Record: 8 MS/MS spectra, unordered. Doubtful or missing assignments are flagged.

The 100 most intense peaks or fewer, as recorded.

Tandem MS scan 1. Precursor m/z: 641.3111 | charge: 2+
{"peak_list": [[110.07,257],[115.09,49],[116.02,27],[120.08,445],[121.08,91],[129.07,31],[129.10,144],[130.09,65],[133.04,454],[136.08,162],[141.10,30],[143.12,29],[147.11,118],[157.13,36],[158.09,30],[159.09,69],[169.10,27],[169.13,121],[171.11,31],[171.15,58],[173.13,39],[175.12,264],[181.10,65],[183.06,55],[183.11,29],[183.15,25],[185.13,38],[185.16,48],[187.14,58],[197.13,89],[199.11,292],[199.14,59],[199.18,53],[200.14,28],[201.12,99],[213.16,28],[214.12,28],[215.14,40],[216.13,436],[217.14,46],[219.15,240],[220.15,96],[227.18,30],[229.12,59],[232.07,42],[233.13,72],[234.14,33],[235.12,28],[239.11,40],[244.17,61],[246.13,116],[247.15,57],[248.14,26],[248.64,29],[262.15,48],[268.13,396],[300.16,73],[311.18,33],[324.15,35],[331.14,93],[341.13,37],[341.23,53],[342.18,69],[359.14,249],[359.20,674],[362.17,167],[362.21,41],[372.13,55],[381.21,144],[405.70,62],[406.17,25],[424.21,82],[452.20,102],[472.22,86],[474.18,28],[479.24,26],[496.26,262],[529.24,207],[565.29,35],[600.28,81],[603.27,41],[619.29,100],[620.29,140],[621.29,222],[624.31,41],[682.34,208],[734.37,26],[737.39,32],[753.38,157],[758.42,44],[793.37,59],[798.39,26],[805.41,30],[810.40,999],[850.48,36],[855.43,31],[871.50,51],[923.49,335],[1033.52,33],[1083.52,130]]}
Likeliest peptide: [Formyl]-VAC[Carbamidomethyl]IGAWHPSR
Confidence: 90%
Alternative assignments: nothing close
Error: -0.6 ppm
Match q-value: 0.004
Marked peaks:
175.12  y1
262.15  y2
359.20  y3
496.26  y4
682.34  y5
753.38  y6
810.40  y7
405.70  y7^2
923.49  y8
1083.52  y9
199.11  b2
359.14  b3
472.22  b4
529.24  b5
600.28  b6
158.09  y1-NH3
342.18  y3-NH3
479.24  y4-NH3
793.37  y7-NH3
181.10  b2-H2O
341.13  b3-H2O
171.11  a2
331.14  a3
129.07  GA internal
232.07  AC[Carbamidomethyl] internal
324.15  WH internal
452.20  GAWH internal
110.07  imm H
133.04  imm C(cam)
159.09  imm W

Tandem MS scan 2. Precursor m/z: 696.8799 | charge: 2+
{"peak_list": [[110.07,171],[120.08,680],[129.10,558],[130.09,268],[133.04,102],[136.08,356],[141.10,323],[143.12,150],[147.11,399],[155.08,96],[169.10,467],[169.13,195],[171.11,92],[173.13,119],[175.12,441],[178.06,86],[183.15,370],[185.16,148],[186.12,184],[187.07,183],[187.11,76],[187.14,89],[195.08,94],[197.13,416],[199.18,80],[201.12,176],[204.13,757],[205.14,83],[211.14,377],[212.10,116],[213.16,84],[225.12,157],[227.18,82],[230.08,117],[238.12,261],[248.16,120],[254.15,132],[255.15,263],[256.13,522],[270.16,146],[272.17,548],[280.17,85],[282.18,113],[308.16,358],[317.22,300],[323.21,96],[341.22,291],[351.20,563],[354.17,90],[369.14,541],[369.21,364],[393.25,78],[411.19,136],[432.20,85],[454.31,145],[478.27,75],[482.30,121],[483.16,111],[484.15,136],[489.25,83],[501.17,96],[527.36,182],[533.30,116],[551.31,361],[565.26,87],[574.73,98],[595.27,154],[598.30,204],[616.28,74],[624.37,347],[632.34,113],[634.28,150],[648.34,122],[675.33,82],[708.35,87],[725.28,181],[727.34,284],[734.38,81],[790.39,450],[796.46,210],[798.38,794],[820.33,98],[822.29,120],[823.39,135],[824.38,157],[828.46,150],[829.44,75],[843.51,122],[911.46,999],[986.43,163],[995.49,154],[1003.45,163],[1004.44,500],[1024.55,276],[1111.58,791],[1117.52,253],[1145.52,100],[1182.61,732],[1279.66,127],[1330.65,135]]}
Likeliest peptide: unknown

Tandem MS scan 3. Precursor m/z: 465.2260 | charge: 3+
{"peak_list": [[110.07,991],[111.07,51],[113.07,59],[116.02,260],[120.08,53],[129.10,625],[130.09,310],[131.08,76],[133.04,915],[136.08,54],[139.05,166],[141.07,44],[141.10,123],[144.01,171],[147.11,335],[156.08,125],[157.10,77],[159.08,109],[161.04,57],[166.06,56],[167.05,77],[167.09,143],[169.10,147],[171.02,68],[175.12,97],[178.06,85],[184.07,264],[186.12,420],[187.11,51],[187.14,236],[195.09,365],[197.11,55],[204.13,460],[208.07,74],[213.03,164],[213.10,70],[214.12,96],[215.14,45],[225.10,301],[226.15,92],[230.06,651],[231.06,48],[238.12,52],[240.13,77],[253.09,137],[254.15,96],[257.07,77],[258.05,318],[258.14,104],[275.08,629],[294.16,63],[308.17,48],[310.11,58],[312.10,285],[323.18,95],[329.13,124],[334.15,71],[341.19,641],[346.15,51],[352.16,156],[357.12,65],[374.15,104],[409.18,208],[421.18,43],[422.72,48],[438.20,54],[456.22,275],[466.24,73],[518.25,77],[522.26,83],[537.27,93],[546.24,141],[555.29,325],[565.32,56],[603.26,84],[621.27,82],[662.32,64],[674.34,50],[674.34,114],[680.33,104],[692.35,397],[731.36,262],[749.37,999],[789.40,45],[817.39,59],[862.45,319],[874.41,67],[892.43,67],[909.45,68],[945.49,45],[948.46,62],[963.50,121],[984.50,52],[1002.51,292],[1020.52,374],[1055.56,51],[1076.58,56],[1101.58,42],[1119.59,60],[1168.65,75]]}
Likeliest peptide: C[Carbamidomethyl]NVGTIGHVDHGK
Confidence: 99%
Alternative assignments: nothing close
Error: -0.5 ppm
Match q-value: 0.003
Marked peaks:
147.11  y1
204.13  y2
341.19  y3
456.22  y4
555.29  y5
692.35  y6
749.37  y7
862.45  y8
963.50  y9
1020.52  y10
1119.59  y11
275.08  b2
374.15  b3
129.10  y1-H2O
130.09  y1-NH3
186.12  y2-H2O
187.11  y2-NH3
323.18  y3-H2O
438.20  y4-H2O
537.27  y5-H2O
674.34  y6-H2O
731.36  y7-H2O
422.72  y8-H2O^2
945.49  y9-H2O
1002.51  y10-H2O
1101.58  y11-H2O
257.07  b2-H2O
258.05  b2-NH3
357.12  b3-NH3
133.04  a1
346.15  a3
131.08  GT-CO internal
141.07  GT-H2O internal
157.10  VG internal
159.08  GT internal
167.09  GH-CO internal
187.14  TI-CO internal
195.09  GH internal
214.12  NV internal
215.14  TI internal
225.10  DH-CO internal
240.13  VGT-H2O internal
253.09  DH internal
258.14  VGT internal
294.16  GHV internal
308.17  IGH internal
310.11  DHG internal
352.16  HVD internal
409.18  GHVD internal
110.07  imm H
111.07  imm H iso1

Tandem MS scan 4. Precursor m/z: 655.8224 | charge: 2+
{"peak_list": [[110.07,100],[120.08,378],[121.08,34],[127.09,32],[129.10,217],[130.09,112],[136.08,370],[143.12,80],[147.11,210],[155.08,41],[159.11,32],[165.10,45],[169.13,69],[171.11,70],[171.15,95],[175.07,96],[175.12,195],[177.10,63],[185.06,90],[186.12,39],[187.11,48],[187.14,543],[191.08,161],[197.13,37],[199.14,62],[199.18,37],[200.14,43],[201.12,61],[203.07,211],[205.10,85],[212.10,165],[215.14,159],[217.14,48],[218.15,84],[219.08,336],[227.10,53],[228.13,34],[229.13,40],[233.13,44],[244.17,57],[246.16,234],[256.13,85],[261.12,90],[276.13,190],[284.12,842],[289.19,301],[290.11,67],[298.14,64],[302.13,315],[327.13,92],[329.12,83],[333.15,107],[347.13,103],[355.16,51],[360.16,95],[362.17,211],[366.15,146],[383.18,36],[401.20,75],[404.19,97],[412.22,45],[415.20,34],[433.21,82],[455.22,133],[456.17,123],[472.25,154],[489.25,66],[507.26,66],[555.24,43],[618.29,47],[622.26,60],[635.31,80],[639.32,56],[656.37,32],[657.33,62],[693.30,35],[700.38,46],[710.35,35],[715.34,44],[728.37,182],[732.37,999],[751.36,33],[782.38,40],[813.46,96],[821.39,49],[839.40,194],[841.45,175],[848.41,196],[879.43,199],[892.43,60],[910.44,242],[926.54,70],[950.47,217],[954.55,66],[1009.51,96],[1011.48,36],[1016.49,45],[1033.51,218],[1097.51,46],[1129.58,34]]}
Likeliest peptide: DSVVAGFQW[Dioxidation]AAK
Confidence: 90%
Alternative assignments: nothing close
Error: -0.0 ppm
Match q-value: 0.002
Marked peaks:
147.11  y1
218.15  y2
289.19  y3
507.26  y4
635.31  y5
782.38  y6
839.40  y7
910.44  y8
1009.51  y9
203.07  b2
302.13  b3
401.20  b4
129.10  y1-H2O
130.09  y1-NH3
200.14  y2-H2O
201.12  y2-NH3
489.25  y4-H2O
618.29  y5-NH3
383.18  y6-NH3^2
185.06  b2-H2O
284.12  b3-H2O
175.07  a2
228.13  VAG internal
276.13  AGF internal
333.15  GFQ internal
404.19  AGFQ internal
120.08  imm F
121.08  imm F iso1

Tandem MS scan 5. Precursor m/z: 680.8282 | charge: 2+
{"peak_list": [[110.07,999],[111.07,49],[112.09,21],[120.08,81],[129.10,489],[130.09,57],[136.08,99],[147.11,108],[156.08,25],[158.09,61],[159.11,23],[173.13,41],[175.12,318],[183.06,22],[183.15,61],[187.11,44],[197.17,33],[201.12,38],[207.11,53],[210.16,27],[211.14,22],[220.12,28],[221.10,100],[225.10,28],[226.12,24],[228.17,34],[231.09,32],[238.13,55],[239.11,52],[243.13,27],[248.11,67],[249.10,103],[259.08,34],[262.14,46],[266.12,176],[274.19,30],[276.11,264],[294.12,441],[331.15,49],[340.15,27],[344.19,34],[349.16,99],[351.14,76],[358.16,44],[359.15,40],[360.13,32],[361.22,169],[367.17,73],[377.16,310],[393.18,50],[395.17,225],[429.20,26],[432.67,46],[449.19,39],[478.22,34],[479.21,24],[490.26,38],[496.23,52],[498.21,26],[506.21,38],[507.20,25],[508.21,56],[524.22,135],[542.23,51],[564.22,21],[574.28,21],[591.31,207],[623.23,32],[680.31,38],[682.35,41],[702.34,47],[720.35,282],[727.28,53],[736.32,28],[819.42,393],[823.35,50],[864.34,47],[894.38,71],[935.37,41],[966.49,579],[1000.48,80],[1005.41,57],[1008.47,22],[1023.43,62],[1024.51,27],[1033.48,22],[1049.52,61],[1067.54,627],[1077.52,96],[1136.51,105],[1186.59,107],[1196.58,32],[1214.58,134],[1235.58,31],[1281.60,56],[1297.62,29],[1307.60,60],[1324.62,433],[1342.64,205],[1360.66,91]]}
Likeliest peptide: [Formyl]-QHTFVETESVR
Confidence: 90%
Alternative assignments: nothing close
Error: -0.0 ppm
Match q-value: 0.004
Marked peaks:
175.12  y1
274.19  y2
361.22  y3
490.26  y4
591.31  y5
720.35  y6
819.42  y7
966.49  y8
1067.54  y9
294.12  b2
395.17  b3
542.23  b4
158.09  y1-NH3
344.19  y3-NH3
574.28  y5-NH3
702.34  y6-H2O
1049.52  y9-H2O
1186.59  y10-H2O
276.11  b2-H2O
377.16  b3-H2O
524.22  b4-H2O
266.12  a2
367.17  a3
159.11  SV-CO internal
187.11  SV internal
221.10  HT-H2O internal
239.11  HT internal
110.07  imm H
112.09  imm R-NH3
120.08  imm F
111.07  imm H iso1

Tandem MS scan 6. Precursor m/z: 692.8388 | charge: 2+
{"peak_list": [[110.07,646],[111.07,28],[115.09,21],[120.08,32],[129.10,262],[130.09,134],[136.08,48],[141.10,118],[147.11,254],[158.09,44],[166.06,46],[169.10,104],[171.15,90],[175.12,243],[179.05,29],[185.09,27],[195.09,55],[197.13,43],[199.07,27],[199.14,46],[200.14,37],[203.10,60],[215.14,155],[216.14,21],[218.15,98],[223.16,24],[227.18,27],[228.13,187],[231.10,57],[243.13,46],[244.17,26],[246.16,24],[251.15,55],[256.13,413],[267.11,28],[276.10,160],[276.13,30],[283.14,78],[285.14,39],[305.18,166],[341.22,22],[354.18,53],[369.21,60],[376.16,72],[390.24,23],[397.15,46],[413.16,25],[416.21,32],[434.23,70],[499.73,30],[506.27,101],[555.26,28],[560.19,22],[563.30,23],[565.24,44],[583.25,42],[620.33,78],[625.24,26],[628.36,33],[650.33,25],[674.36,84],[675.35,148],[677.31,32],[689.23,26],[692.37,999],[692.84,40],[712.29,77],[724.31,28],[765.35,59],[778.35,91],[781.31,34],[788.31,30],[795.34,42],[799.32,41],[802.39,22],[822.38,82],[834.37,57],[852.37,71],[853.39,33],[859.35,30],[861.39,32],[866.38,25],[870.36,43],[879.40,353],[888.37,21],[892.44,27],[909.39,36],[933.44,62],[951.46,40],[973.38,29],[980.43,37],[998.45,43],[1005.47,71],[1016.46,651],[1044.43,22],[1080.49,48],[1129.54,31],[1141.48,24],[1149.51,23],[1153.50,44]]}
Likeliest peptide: [Formyl]-NIIHGSDSVESAK
Confidence: 85%
Alternative assignments: nothing close
Error: +0.0 ppm
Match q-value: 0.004
Marked peaks:
147.11  y1
218.15  y2
305.18  y3
434.23  y4
620.33  y6
822.38  y8
879.40  y9
1016.46  y10
1129.54  y11
256.13  b2
369.21  b3
506.27  b4
563.30  b5
650.33  b6
765.35  b7
852.37  b8
951.46  b9
1080.49  b10
129.10  y1-H2O
130.09  y1-NH3
200.14  y2-H2O
416.21  y4-H2O
861.39  y9-H2O
998.45  y10-H2O
499.73  y10-H2O^2
834.37  b8-H2O
933.44  b9-H2O
1149.51  b11-H2O
228.13  a2
341.22  a3
692.84  precursor^2
195.09  HG internal
223.16  IH-CO internal
227.18  II internal
251.15  IH internal
397.15  HGSD internal
110.07  imm H
111.07  imm H iso1

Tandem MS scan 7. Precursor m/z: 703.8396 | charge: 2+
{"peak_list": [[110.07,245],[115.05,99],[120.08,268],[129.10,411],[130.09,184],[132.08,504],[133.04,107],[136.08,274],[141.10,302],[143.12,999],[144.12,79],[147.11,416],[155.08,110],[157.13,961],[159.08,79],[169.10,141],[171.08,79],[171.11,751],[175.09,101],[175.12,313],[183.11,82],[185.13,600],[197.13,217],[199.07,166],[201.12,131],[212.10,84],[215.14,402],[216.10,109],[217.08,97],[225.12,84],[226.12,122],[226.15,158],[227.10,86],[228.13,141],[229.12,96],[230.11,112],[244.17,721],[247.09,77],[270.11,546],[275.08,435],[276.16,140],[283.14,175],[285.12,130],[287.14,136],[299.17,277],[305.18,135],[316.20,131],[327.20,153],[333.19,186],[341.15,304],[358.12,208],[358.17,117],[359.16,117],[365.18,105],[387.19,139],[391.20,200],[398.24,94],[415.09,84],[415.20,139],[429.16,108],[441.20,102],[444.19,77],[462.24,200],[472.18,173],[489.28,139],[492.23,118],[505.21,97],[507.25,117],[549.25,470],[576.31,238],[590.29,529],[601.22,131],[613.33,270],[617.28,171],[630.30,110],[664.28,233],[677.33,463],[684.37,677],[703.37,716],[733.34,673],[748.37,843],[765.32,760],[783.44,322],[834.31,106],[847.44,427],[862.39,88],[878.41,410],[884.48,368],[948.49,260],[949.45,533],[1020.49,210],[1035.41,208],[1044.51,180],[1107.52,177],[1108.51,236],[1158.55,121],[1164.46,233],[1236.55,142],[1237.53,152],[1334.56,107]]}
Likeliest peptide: ALNC[Carbamidomethyl]TVASQAM[Oxidation]PK
Confidence: 99%
Alternative assignments: nothing close
Error: -3.4 ppm
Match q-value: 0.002
Marked peaks:
147.11  y1
244.17  y2
391.20  y3
462.24  y4
590.29  y5
677.33  y6
748.37  y7
847.44  y8
948.49  y9
1108.51  y10
185.13  b2
299.17  b3
129.10  y1-H2O
130.09  y1-NH3
226.15  y2-H2O
327.20  y3-CH4SO
398.24  y4-CH4SO
613.33  y6-CH4SO
684.37  y7-CH4SO
783.44  y8-CH4SO
884.48  y9-CH4SO
1044.51  y10-CH4SO
1158.55  y11-CH4SO
441.20  b4-H2O
157.13  a2
287.14  ASQ internal
358.17  ASQA internal
133.04  imm C(cam)

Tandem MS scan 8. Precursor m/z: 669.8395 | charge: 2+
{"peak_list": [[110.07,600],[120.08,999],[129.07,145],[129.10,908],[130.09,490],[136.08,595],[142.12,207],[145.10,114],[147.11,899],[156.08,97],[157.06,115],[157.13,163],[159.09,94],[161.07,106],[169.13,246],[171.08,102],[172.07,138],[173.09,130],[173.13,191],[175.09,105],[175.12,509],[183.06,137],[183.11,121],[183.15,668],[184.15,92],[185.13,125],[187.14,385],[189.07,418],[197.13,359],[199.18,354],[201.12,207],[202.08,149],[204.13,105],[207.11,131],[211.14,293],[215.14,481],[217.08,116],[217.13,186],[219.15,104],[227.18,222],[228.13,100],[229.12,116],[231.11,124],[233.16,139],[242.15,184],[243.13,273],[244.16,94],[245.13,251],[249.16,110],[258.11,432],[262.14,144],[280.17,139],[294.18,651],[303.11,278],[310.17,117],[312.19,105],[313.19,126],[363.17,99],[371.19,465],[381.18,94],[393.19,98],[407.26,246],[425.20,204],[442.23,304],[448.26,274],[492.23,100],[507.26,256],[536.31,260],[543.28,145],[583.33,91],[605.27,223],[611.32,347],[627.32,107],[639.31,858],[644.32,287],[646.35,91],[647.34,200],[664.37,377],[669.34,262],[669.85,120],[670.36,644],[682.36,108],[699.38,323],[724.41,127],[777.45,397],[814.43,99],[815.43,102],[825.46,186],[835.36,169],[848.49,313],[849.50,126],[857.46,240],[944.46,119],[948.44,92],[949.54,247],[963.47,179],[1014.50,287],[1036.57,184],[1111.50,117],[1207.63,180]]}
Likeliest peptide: MGNSTAIQEIFK
Confidence: 99%
Alternative assignments: nothing close
Error: -0.4 ppm
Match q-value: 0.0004
Species: Spodoptera frugiperda
Marked peaks:
147.11  y1
294.18  y2
407.26  y3
536.31  y4
664.37  y5
777.45  y6
848.49  y7
949.54  y8
1036.57  y9
1207.63  y11
189.07  b2
303.11  b3
129.10  y1-H2O
130.09  y1-NH3
646.35  y5-H2O
647.34  y5-NH3
161.07  a2
313.19  AIQ internal
371.19  IQE internal
442.23  AIQE internal
120.08  imm F

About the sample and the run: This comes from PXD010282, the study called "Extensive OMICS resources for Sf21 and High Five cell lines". The study's record names Spodoptera frugiperda and Trichoplusia ni. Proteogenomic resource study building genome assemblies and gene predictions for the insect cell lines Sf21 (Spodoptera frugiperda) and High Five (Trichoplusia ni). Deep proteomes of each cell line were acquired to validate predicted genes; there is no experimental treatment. Proteins were digested with trypsin. Fragments with a clear isotope pattern were recalculated as singly charged ions.